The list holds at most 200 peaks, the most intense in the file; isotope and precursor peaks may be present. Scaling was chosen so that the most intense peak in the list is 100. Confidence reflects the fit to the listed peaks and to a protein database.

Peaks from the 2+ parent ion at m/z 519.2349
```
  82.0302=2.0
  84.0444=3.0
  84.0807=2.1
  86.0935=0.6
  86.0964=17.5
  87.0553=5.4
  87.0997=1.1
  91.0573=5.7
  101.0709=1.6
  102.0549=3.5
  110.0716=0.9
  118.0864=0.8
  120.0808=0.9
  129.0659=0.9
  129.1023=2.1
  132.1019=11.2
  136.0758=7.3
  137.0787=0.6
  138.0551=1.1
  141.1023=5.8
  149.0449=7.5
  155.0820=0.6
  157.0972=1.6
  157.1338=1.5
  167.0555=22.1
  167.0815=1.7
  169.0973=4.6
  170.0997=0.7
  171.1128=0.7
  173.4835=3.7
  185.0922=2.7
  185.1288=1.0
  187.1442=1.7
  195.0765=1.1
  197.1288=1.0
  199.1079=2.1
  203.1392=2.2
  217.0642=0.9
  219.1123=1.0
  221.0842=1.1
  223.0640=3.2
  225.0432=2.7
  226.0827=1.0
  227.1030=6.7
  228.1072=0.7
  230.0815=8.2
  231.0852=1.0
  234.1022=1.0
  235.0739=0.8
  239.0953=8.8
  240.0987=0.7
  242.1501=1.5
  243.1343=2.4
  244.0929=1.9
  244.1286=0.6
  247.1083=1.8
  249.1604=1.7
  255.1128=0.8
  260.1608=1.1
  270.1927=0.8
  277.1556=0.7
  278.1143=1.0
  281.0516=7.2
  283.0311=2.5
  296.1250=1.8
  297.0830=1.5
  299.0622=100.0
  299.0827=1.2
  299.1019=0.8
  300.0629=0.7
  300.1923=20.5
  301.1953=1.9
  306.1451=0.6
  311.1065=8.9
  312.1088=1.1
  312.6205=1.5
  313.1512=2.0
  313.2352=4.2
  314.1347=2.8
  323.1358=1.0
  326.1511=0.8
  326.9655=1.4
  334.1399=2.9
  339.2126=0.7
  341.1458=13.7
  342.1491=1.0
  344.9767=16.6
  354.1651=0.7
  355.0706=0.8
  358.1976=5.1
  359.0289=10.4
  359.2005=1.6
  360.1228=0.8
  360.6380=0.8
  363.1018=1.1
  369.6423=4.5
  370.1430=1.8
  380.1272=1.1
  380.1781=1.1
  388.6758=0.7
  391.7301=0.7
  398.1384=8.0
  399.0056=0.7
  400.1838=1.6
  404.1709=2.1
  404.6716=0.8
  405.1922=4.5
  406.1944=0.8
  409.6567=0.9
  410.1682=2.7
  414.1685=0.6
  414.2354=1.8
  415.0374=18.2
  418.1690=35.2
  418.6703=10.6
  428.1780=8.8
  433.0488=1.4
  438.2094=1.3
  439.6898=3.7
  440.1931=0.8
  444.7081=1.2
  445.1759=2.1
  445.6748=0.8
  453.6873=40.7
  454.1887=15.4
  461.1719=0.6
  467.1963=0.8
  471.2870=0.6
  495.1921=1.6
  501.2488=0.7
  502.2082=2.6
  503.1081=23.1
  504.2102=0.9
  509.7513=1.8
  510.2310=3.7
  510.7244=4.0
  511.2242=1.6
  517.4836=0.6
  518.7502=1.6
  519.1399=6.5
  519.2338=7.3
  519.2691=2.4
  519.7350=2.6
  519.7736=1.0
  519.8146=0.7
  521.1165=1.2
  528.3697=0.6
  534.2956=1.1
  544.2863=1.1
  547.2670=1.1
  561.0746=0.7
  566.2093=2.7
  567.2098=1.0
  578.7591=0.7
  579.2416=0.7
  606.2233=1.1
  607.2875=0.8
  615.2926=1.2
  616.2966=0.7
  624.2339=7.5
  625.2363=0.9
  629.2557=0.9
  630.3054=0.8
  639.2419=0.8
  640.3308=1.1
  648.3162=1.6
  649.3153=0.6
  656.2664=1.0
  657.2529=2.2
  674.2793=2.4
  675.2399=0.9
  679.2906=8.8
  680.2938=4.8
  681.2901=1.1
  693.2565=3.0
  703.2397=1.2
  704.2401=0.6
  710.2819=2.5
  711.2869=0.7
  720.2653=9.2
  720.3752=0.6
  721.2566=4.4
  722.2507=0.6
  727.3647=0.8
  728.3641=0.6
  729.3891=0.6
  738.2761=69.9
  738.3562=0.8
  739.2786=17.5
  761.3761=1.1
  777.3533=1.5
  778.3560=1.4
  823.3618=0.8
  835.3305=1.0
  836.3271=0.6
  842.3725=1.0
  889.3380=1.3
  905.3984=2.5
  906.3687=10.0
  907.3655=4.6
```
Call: YM(ox)SPENPAL
Conf.: 0.99
Molecular formula: C45H68N10O16S
Monoisotopic mass: 1036.4535 Da
Precursor error: +1.6 ppm
Matched intensity: 35%
Bond coverage: 7 of 8
Protein: Focal adhesion kinase 1 (PTK2, Q05397)
Protein positions: 441-449
Observed mass: 1036.455 Da
Order not fixed by the main ion series: Y1-M2
Assigned peaks: 84.04 imm. E-H2O, 86.10 imm. L/I, 87.06 imm. N, 87.10 imm. L/I iso1, 102.05 imm. E, 132.10 y1, 136.08 imm. Y, 137.08 imm. Y iso1, 185.13 y2-H2O, 203.14 y2, 247.11 b2-CH4SO, 296.13 SPE-H2O internal, 300.19 y3, 301.20 y3 iso1, 311.11 b2, 312.11 b2 iso1, 314.13 SPE internal, 323.14 PEN-H2O internal, 334.14 b3-CH4SO, 341.15 PEN internal, 342.15 PEN internal iso1, 380.13 b3-H2O, 398.14 b3, 414.24 y4, 428.18 SPEN internal, 461.17 M(ox)SPE internal, 467.20 a4, 495.19 b4, 510.23 precursor-H2O 2+, 510.72 precursor-NH3 2+, 511.22 precursor-NH3 2+ iso1, 519.23 precursor 2+, 519.74 precursor 2+ iso1, 606.22 b5-H2O, 624.23 b5, 625.24 b5 iso1, 640.33 y6, 674.28 b6-CH4SO, 710.28 a6, 711.29 a6 iso1, 720.27 b6-H2O, 721.26 b6-NH3, 727.36 y7, 728.36 y7 iso1, 738.28 b6, 739.28 b6 iso1, 835.33 b7, 836.33 b7 iso1, 842.37 b8-CH4SO, 889.34 b8-NH3, 906.37 b8, 907.37 b8 iso1

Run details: The analysed material came from Homo sapiens. The sample: run type: fraction series; strain: SK-N-MC expressing HLA-A*02:01; material: cells; health: Ewing sarcoma; treatment: interferon gamma; dose: 100 IU/mL; time: 24 h; extract: HLA class I peptides (bb7.2 immunoprecipitation); fraction: 5. These are peptides measured without any protease digest. MS instrument: Orbitrap Fusion | fragmentation: HCD.